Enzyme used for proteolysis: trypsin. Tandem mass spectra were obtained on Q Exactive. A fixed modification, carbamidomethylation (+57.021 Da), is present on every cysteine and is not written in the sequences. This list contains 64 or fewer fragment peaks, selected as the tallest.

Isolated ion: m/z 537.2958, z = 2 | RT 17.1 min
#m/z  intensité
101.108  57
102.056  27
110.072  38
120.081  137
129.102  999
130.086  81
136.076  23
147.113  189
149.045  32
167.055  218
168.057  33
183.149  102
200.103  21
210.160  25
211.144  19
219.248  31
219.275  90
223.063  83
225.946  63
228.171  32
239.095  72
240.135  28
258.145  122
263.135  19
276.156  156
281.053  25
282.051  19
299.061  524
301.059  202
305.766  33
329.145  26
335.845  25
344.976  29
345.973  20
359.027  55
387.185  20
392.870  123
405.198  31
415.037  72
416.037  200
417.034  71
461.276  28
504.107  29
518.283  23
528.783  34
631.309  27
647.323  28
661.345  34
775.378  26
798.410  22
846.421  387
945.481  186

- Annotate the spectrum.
  * 101.11 = a1
* 102.06 = imm E
* 129.10 = y1-H2O
* 130.09 = y1-NH3
* 147.11 = y1
* 210.16 = b2-H2O
* 211.14 = b2-NH3
* 228.17 = b2
* 258.15 = y2-H2O
* 276.16 = y2
* 329.15 = int. AQE
* 387.19 = y3-H2O
* 405.20 = y3
* 518.28 = y4
* 528.78 = parent-NH3^2
* 647.32 = y5
* 775.38 = y6
* 846.42 = y7
* 945.48 = y8

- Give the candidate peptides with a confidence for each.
  KVAQELEEK - near certain, 99%

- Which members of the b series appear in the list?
  b2.

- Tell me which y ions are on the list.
  y1, y2, y3, y4, y5, y6, y7 and y8.